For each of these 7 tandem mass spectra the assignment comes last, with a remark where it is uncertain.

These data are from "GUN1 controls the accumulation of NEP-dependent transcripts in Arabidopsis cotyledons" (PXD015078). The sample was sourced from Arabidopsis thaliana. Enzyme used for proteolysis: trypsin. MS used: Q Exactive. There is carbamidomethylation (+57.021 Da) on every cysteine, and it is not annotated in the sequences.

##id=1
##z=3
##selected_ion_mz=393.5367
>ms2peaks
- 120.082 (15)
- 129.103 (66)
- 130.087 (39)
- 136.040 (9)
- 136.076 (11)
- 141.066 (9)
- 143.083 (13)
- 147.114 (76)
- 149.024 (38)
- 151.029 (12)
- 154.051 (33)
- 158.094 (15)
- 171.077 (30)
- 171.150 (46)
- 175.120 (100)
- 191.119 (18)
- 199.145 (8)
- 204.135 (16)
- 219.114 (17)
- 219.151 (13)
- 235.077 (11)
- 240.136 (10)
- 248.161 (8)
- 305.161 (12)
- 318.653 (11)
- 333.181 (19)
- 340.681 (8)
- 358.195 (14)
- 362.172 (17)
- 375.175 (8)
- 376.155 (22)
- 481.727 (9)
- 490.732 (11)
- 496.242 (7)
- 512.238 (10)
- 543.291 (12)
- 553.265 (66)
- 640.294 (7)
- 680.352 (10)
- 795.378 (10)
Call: VVGGAN[Deamidated]HSHATK
Confidence: very strong
Runners-up: n/a
Theoretical neutral mass: 1177.5840 Da
Observed mass: 1177.588 Da
Assigned peaks:
147.11: y1
248.16: y2
543.29: y5
680.35: y6
340.68: y6++
795.38: y7
490.73: y10++
199.15: b2
362.17: b8++
129.10: y1-H2O
130.09: y1-NH3
481.73: y10-H2O++
171.15: a2

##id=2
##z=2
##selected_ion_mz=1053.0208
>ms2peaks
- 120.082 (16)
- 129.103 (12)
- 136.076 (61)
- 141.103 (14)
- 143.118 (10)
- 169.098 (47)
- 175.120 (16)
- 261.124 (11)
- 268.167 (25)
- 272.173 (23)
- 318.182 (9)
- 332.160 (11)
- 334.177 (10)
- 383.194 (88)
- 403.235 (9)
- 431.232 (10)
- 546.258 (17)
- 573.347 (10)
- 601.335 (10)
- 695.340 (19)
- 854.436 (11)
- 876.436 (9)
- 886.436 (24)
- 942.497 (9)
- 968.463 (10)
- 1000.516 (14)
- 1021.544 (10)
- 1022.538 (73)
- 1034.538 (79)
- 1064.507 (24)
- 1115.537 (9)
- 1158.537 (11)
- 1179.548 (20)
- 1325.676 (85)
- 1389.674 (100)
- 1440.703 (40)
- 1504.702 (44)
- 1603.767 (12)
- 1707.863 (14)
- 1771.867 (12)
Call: GIYPAVDPLDSTS[Formyl]TM[Oxidation]LQPR
Confidence: weak
Runners-up: GIYPAVDPLDSTST[Formyl]M[Oxidation]LQPR (very weak); GIYPAVDPLDS[Formyl]TSTM[Oxidation]LQPR (very weak)
These differ only in where the modification sits.
Observed mass: 2104.027 Da
Assigned peaks under the best match:
175.12: y1
272.17: y2
876.44: y7
1064.51: y9
1179.55: y10
1389.67: y12
695.34: y12++
1504.70: y13
1603.77: y14
1771.87: y16
886.44: y16++
334.18: b3
431.23: b4
601.34: b6
1000.52: y9-CH4SO
1115.54: y10-CH4SO
1325.68: y12-CH4SO
1440.70: y13-CH4SO
1707.86: y16-CH4SO
854.44: y16-CH4SO++
143.12: a2
403.24: a4
268.17: PAV internal
332.16: YPA internal
383.19: PAVD internal
136.08: Imm-Y

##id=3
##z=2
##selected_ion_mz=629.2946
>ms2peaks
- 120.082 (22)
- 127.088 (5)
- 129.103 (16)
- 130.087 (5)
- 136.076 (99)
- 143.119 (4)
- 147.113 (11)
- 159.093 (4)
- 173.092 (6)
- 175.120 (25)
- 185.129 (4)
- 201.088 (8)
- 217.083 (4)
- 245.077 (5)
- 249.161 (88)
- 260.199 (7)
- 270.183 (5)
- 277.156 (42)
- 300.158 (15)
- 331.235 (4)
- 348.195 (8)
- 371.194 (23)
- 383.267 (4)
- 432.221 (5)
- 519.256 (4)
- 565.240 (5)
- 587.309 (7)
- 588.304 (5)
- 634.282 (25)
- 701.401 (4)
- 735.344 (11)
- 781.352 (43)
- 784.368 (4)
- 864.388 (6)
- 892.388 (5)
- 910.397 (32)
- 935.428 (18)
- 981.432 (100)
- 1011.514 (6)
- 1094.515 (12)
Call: YLAEFS[Formyl]SGAER
Confidence: strong
Runners-up: n/a
Theoretical neutral mass: 1256.5673 Da
Observed mass: 1256.575 Da
Assigned peaks:
175.12: y1
432.22: y4
519.26: y5
634.28: y6
781.35: y7
910.40: y8
981.43: y9
1094.52: y10
277.16: b2
348.20: b3
892.39: y8-H2O
249.16: a2
173.09: AE-CO internal
185.13: LA internal
201.09: AE internal
120.08: Imm-F
136.08: Imm-Y

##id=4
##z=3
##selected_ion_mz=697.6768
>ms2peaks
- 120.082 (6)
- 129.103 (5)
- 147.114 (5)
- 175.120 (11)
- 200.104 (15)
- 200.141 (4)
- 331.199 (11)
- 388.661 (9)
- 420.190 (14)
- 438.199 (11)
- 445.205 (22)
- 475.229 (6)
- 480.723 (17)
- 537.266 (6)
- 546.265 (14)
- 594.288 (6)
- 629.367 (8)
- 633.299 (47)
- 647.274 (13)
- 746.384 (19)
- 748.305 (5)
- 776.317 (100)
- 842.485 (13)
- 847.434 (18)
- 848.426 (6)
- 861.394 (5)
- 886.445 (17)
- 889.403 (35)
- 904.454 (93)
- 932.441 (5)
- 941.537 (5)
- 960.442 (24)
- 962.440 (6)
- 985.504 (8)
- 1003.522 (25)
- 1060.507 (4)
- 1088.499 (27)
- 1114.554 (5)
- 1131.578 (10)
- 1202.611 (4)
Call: M[Oxidation]ISTSE[Dehydrated]EIAQVGTISANGER
Confidence: very weak
Runners-up: M[Oxidation]IS[Dehydrated]TSEEIAQVGTISANGER (very weak); M[Oxidation]ISTS[Dehydrated]EEIAQVGTISANGER (very weak); M[Oxidation]IST[Dehydrated]SEEIAQVGTISANGER (very weak)
These differ only in where the modification sits.
Observed mass: 2090.009 Da
Assigned peaks under the best match:
175.12: y1
475.23: y4
546.27: y5
633.30: y6
746.38: y7
847.43: y8
904.45: y9
1003.52: y10
1131.58: y11
1202.61: y12
647.27: b6
776.32: b7
889.40: b8
960.44: b9
1088.50: b10
886.45: y9-H2O
985.50: y10-H2O
1114.55: y11-NH3
932.44: a9
1060.51: a10
200.10: AQ internal

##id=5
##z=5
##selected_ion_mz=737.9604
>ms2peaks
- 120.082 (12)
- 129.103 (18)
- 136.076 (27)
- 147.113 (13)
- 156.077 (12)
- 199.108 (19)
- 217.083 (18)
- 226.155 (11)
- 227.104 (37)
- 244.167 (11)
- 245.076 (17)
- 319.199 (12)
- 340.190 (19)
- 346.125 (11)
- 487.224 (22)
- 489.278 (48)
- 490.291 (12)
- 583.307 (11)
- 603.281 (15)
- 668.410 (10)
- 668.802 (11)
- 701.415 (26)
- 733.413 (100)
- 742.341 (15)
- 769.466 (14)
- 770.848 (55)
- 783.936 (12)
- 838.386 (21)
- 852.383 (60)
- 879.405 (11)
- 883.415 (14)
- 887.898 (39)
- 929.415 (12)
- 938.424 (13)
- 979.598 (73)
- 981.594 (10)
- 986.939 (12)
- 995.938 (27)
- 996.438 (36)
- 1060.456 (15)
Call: unknown
Observed mass: 3684.766 Da

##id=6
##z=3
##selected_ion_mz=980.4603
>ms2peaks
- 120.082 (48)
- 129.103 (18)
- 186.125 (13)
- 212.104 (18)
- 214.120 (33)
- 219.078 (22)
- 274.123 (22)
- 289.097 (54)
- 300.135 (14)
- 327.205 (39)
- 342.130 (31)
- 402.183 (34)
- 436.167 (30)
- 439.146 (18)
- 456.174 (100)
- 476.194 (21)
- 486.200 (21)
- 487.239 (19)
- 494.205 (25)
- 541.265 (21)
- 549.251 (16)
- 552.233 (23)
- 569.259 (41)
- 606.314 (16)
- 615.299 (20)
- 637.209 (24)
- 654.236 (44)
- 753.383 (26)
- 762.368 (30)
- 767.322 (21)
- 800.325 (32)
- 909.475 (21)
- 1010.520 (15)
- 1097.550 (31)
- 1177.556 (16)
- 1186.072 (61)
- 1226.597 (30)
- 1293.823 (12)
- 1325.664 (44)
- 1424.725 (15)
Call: NPEDIPW[Oxidation]GEAGADFVVESTGVFTDKDK
Confidence: very weak
Runners-up: n/a
Observed mass: 2938.359 Da
Assigned peaks:
606.31: y5
753.38: y6
909.48: y8
1010.52: y9
1097.55: y10
1226.60: y11
1325.66: y12
1424.73: y13
1186.07: y22++
212.10: b2
456.17: b4
569.26: b5
129.10: y1-H2O
1177.56: y22-NH3++
439.15: b4-NH3
552.23: b5-NH3
541.27: a5
300.14: PW[Oxidation] internal
342.13: PED internal
486.20: PW[Oxidation]GE internal
120.08: Imm-F

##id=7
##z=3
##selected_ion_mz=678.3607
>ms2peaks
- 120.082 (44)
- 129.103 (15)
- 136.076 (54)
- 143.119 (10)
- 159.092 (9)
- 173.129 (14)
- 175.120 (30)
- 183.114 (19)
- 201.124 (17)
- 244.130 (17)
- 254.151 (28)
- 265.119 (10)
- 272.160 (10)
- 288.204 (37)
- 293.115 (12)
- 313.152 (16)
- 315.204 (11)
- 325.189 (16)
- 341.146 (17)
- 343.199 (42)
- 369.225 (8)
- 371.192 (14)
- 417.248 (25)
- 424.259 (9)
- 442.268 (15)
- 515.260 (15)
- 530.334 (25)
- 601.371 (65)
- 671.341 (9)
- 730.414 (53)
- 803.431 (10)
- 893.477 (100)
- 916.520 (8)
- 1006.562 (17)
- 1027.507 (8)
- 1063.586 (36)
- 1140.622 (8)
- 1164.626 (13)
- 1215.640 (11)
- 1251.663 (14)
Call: VTAAVPS[Formyl]GASTGIYEALELR
Confidence: moderate
Runners-up: n/a
Observed mass: 2032.060 Da
Assigned peaks:
175.12: y1
288.20: y2
417.25: y3
530.33: y4
601.37: y5
730.41: y6
893.48: y7
1006.56: y8
1063.59: y9
1164.63: y10
1251.66: y11
201.12: b2
272.16: b3
343.20: b4
442.27: b5
1027.51: b12
183.11: b2-H2O
254.15: b3-H2O
325.19: b4-H2O
424.26: b5-H2O
173.13: a2
315.20: a4
244.13: TAA internal
265.12: YE-CO internal
293.12: YE internal
341.15: PS[Formyl]GA internal
136.08: Imm-Y